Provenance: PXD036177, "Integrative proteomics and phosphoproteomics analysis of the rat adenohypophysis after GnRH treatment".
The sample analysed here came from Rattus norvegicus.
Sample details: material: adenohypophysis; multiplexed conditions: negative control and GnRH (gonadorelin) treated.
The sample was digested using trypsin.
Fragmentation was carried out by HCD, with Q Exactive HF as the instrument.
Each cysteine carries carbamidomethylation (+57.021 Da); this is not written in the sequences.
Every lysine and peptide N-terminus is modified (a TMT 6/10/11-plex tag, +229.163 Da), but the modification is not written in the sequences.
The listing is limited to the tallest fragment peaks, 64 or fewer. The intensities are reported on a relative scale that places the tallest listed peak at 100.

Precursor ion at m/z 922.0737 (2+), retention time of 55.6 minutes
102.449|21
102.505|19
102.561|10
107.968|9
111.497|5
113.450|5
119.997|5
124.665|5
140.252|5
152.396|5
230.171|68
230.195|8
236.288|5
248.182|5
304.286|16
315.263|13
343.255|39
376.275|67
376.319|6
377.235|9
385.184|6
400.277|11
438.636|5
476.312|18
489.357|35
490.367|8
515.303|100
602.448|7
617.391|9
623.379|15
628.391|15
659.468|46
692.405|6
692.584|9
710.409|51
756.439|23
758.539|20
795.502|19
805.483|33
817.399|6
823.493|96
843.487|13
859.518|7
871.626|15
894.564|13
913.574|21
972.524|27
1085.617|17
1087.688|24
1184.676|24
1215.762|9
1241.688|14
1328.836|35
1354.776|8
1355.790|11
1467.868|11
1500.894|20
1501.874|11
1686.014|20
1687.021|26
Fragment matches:
m/z 376.28: y1
m/z 489.36: y2
m/z 602.45: y3
m/z 659.47: y4
m/z 758.54: y5
m/z 871.63: y6
m/z 1087.69: y8
m/z 1215.76: y9
m/z 1328.84: y10
m/z 1500.89: y12
m/z 343.26: b1
m/z 400.28: b2
m/z 515.30: b3
m/z 628.39: b4
m/z 756.44: b5
m/z 843.49: b6
m/z 972.52: b7
m/z 1085.62: b8
m/z 1184.68: b9
m/z 1241.69: b10
m/z 1354.78: b11
m/z 1467.87: b12
m/z 315.26: a1
m/z 230.17: intact tag
m/z 1355.79: b11 isotope
Suggested sequence: IGDLQSEIVGLLK (99%)
Calculated mass: 1842.1232 Da
Intensity explained: 57%
Measured neutral mass: 1842.133 Da